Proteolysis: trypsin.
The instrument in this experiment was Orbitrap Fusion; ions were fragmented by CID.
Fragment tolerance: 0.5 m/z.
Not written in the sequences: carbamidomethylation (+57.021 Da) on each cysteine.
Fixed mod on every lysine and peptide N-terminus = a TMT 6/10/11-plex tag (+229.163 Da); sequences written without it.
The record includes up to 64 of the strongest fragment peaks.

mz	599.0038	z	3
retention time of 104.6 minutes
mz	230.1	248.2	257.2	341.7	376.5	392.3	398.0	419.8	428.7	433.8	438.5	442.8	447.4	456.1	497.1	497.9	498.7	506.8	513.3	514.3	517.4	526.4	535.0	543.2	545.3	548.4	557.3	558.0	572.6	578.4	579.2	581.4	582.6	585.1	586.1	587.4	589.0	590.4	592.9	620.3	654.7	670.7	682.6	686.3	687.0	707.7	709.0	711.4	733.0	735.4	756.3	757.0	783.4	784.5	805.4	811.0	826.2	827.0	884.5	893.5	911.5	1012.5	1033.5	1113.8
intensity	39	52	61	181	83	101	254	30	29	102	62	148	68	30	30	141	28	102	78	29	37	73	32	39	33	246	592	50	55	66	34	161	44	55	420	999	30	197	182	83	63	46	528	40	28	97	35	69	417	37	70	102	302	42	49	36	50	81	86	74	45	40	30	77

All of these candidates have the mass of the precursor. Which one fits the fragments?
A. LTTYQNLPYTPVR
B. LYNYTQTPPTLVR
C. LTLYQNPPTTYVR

B, i.e. LYNYTQTPPTLVR.

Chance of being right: 99%
Identified fragments: y6 682.6; y6++ 341.7; y7++ 392.3; y8 911.5; b3 620.3; b5 884.5; b5++ 442.8; b7++ 557.3; b12++ 811.0; b7-H2O++ 548.4; b6-H2O++ or y9-H2O++ 497.9; y9++ or b6++ 506.8; b4 or y7 783.4